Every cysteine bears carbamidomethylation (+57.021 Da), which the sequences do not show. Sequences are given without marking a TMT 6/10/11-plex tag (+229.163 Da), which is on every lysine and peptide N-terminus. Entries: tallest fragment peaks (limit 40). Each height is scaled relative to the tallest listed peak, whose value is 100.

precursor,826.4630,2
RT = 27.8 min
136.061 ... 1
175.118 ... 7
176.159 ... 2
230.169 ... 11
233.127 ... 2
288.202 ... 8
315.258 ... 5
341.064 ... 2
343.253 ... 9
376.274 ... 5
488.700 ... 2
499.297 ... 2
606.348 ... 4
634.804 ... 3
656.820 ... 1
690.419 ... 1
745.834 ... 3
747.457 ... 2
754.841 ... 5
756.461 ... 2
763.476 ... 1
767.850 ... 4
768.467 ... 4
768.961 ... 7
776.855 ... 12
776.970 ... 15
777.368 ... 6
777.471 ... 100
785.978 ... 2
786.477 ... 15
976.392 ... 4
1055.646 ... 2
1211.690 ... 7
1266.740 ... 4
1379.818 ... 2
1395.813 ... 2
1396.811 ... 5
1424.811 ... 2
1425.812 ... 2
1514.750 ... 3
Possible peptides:
* LPEKEQT(+79.97)IR (0.99)
Modifications: phosphorylation on T7
Chemical formula: C64[13C]8H125N16[15N]2O23P
Calculated mass: 1650.9112 Da
Precursor error: +0.2 ppm
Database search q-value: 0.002
Protein: Multimeric flavodoxin WrbA family protein (CA_C3341, Q97DX9)
Protein's organism: Clostridium acetobutylicum
Peak identities: p-H3PO4²⁺ at 777.47; tag ion at 230.17; b(1) at 343.25; y(2) at 288.20; y(1) at 175.12; y(8)-H3PO4 at 1211.69; a(1) at 315.26; y(8)-H3PO4²⁺ at 606.35; b(7)-H3PO4 at 1266.74; b(5) at 1055.65; y(4)-H3PO4 at 499.30; b(8)-H3PO4 at 1379.82; b(8)-H3PO4²⁺ at 690.42

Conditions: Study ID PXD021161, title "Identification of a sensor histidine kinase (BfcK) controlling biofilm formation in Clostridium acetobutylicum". Organism(s): Clostridium acetobutylicum. Sample conditions: medium: P2 fermentation medium. The peptides result from digestion with trypsin. Spectra were acquired by HCD fragmentation; the instrument was Q Exactive.